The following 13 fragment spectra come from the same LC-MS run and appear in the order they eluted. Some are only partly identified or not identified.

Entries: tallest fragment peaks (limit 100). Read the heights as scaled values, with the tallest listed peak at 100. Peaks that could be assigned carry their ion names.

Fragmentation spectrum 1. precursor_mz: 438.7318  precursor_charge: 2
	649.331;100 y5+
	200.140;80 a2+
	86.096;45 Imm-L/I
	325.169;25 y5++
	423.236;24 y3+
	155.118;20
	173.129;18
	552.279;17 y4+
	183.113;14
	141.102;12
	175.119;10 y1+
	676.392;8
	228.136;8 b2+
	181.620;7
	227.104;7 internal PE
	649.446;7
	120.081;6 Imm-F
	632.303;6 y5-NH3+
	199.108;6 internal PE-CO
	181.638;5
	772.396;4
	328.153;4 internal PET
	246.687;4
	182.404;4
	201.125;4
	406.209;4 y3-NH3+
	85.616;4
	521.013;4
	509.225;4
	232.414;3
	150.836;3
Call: NIPETFR (65%)

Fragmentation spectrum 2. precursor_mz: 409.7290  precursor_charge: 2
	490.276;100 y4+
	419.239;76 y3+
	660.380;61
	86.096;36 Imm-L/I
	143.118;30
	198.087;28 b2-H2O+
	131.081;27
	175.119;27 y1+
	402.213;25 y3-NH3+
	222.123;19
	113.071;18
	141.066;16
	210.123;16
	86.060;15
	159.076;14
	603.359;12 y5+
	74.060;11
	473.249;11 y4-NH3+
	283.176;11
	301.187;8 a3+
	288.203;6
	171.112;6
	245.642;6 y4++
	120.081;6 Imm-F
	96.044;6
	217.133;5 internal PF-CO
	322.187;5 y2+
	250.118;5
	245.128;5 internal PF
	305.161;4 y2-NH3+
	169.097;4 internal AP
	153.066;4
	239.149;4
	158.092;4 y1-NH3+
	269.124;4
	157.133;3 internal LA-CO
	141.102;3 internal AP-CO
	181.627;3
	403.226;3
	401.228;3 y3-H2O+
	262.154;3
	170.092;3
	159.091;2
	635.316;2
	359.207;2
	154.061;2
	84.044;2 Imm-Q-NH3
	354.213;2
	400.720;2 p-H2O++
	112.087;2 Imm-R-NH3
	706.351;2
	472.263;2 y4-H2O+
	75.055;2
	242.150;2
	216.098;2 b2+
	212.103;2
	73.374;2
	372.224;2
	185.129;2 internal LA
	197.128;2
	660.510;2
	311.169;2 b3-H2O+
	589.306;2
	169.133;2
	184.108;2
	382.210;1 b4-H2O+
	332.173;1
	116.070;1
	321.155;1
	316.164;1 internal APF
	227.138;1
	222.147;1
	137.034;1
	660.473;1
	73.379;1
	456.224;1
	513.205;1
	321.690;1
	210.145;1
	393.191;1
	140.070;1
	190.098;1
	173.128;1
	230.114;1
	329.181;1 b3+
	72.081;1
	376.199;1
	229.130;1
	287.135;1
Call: QSLAPFR (80%)

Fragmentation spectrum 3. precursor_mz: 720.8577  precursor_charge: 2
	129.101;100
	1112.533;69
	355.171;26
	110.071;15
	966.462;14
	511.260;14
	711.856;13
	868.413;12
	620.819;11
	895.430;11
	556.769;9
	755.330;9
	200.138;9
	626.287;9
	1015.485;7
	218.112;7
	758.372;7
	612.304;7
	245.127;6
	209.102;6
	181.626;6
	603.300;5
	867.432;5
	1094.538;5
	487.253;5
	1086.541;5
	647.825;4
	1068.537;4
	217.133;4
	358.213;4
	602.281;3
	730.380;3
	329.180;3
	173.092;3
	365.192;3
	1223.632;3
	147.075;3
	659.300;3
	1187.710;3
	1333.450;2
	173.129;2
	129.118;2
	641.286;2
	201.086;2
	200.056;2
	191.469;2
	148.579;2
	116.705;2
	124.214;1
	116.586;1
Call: unassigned

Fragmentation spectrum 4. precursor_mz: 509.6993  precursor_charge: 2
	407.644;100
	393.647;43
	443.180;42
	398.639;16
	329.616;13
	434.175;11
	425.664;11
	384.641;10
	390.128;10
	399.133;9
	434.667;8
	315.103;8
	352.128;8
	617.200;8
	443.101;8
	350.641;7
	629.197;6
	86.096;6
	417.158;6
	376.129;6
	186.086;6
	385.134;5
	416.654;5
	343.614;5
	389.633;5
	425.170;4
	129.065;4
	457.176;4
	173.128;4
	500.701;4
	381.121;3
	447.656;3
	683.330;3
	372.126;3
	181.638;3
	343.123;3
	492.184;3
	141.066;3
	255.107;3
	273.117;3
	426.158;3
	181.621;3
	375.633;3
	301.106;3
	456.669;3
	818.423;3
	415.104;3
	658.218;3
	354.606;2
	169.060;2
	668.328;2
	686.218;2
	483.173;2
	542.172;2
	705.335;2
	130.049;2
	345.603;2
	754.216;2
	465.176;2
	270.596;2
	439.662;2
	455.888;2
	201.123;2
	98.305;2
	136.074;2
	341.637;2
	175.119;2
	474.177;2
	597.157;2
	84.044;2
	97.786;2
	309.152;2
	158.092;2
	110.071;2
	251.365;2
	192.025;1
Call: not identified

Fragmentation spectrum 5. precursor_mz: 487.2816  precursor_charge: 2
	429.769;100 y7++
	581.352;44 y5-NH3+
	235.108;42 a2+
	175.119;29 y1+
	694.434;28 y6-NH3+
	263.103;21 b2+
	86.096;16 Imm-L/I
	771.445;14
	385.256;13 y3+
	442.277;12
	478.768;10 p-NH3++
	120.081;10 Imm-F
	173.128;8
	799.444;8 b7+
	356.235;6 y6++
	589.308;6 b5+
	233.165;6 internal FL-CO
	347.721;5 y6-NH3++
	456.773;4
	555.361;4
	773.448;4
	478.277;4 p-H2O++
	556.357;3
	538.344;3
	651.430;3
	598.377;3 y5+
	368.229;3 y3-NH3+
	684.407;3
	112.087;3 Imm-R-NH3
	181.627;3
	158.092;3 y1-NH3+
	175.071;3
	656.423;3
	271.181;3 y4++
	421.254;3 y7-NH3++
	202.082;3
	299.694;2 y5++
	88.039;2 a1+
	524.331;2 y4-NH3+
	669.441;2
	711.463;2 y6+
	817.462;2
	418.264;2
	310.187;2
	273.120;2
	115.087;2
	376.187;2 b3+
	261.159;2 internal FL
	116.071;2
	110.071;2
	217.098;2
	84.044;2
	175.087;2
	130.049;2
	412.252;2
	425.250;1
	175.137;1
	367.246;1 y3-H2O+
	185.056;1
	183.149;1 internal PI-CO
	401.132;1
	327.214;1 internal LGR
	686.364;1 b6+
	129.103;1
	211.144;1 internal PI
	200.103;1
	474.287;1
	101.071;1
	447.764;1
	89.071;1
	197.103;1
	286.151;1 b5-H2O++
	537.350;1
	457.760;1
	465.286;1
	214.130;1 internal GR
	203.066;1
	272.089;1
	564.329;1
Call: DFLGRPIR (95%)
Theoretical neutral mass: 972.5505 Da
Precursor mass error: -1.9 ppm

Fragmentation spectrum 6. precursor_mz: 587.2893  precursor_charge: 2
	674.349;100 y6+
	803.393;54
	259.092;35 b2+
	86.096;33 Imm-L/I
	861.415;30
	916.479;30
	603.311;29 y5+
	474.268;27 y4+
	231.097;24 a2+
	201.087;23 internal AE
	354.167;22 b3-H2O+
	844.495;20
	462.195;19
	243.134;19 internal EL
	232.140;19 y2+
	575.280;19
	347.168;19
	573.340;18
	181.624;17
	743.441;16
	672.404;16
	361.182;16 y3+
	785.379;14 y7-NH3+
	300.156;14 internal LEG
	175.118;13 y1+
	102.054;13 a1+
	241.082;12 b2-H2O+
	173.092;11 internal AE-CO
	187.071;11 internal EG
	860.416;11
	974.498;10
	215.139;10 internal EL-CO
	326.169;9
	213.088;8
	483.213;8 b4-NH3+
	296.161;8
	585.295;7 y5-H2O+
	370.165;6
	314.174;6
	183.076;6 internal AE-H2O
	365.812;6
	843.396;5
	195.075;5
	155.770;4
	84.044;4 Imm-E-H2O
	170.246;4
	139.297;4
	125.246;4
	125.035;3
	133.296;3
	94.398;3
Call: EELQAELEGR (99%)
Theoretical neutral mass: 1172.5673 Da
Precursor mass error: -2.8 ppm

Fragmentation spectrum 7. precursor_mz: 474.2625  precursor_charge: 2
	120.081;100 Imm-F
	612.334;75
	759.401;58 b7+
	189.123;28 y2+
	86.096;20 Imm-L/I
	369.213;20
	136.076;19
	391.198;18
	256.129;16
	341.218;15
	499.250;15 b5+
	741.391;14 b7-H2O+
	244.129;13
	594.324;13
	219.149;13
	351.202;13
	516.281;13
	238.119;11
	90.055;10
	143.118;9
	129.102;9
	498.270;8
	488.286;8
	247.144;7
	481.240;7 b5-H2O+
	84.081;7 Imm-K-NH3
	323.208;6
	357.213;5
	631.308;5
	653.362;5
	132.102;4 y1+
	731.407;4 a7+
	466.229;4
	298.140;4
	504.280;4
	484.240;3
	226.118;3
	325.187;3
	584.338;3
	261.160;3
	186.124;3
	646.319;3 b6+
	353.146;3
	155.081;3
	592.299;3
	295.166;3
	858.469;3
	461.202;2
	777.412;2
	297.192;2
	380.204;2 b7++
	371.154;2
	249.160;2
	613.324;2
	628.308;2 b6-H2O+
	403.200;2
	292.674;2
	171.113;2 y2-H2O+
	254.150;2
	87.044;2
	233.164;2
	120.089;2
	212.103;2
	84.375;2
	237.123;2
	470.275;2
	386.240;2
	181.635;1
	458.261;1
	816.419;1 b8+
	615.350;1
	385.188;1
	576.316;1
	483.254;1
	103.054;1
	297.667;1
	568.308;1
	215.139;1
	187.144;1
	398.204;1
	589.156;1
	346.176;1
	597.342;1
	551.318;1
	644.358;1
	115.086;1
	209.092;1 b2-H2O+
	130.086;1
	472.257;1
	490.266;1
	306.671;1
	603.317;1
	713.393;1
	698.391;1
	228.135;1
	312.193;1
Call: EPKGSFIGI (35%)

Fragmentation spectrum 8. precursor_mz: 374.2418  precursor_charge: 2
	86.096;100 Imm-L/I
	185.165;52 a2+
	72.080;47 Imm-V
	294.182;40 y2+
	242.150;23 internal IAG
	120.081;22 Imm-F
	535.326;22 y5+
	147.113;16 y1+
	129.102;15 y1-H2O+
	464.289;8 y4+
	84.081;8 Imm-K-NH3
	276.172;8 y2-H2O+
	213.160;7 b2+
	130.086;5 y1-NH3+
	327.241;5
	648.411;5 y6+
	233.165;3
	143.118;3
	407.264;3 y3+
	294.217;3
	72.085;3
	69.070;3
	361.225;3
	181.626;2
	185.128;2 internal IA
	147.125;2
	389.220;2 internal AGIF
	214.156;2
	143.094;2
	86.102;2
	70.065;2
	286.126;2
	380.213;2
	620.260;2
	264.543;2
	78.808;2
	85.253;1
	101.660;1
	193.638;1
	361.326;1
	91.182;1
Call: VIAGIFK (70%); else VLAGLFK (25%)

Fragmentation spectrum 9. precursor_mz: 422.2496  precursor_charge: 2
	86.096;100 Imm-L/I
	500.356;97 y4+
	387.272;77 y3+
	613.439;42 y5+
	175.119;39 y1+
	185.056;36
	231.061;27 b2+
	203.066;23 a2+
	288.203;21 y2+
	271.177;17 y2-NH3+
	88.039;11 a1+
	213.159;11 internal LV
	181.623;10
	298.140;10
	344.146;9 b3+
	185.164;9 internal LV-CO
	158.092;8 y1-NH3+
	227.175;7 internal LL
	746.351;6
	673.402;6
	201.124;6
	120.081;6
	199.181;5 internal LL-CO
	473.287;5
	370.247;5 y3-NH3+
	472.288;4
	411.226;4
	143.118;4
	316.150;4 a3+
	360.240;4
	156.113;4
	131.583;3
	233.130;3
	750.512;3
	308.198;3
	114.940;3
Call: DDLLVIR (85%)
Theoretical neutral mass: 842.4862 Da
Precursor mass error: -1.8 ppm

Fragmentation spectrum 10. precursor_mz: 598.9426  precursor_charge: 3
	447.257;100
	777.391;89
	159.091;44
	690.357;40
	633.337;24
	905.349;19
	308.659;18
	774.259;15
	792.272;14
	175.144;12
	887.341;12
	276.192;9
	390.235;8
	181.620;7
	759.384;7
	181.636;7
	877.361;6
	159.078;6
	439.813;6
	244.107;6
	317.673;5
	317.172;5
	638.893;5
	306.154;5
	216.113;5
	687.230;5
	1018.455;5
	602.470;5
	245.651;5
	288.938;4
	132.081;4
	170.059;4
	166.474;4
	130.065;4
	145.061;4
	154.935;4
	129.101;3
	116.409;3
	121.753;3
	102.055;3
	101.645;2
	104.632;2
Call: no reliable match

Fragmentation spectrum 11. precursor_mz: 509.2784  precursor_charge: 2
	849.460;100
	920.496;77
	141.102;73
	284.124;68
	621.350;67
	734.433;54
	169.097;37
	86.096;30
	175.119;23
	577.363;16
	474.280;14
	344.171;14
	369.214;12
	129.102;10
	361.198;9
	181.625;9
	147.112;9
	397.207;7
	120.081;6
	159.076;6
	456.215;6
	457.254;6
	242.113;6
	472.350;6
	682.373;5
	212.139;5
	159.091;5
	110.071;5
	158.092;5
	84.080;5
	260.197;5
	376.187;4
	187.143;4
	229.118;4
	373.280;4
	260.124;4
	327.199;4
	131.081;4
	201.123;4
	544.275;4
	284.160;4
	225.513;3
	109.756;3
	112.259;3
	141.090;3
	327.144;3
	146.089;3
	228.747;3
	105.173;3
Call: no reliable match

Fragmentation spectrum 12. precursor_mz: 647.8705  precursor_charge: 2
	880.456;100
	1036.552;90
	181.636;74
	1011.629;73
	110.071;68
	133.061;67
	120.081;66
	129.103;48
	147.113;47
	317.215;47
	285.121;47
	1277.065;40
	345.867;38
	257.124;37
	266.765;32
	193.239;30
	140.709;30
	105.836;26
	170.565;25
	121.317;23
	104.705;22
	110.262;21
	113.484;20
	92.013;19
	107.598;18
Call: no reliable match

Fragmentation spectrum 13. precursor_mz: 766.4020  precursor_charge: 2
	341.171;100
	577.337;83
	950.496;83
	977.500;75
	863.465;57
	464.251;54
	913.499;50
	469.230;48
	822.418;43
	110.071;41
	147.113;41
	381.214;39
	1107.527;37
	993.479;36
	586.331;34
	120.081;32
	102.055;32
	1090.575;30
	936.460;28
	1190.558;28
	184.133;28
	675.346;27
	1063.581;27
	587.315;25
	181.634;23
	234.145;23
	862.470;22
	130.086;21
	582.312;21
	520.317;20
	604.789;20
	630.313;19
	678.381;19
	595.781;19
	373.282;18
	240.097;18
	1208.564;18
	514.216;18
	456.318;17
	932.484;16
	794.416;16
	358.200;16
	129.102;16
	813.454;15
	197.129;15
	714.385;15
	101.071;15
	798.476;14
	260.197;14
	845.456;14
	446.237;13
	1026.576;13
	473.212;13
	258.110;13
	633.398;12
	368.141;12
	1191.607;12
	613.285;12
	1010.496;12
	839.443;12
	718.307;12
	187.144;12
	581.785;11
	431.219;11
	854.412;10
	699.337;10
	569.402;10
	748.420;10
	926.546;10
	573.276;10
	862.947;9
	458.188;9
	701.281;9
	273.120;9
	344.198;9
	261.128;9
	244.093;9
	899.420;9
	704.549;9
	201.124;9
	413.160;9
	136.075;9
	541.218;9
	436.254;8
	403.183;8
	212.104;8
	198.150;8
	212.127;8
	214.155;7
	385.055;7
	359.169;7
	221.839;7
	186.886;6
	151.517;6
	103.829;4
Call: not identified

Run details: This sample is of Arabidopsis thaliana origin. Conditions of this sample: genotype: DCS1 overexpression (YFP tag); treatment: immunoprecipitation bait DCS1 (YFP tag). enzyme=trypsin. MS/MS on Orbitrap Fusion, fragmentation by HCD.